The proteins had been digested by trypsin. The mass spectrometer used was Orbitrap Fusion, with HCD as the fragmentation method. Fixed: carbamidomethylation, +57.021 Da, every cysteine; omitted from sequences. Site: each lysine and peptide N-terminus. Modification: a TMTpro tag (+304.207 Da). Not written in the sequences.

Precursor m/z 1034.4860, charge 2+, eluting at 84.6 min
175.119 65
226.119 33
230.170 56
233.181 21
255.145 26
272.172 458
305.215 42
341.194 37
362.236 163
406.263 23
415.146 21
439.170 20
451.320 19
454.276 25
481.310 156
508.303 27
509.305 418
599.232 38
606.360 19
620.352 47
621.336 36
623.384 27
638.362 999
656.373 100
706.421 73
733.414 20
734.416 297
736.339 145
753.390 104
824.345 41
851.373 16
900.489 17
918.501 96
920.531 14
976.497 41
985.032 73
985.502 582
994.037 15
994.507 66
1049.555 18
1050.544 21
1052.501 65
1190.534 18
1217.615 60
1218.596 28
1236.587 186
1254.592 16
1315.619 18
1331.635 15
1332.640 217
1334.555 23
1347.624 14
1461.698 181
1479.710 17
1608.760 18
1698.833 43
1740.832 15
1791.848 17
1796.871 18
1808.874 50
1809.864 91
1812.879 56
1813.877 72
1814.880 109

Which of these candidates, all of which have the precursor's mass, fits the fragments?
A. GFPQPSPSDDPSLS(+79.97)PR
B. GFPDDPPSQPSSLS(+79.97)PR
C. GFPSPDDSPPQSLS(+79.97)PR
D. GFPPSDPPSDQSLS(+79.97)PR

A fits best.

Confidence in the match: near certain
Fragment assignments: 638.362 [y6-H3PO4] | 985.502 [parent-H3PO4++] | 272.172 [y2] | 509.305 [b2] | 734.416 [b4] | 1332.640 [b10] | 1236.587 [y12-H3PO4] | 1461.698 [y14-H3PO4] | 362.236 [b1] | 481.310 [a2] | 736.339 [y6] | 753.390 [y7-H3PO4] | 918.501 [b6] | 706.421 [a4] | 175.119 [y1] | 1052.501 [y10-H3PO4] | 1217.615 [b9] | 1698.833 [b14-H3PO4] | 305.215 [cleaved tag] | 599.232 [internal PSPSDD] | 341.194 [y3-H3PO4] | 226.119 [internal PQ] | 255.145 [y2-NH3] | 454.276 [y4-H3PO4] | 1334.555 [y12] | 415.146 [internal PSDD] | 439.170 [y3] | 606.360 [b3] | 1315.619 [b10-NH3] | 1608.760 [y15-H3PO4] | 900.489 [b6-H2O] | 851.373 [y7]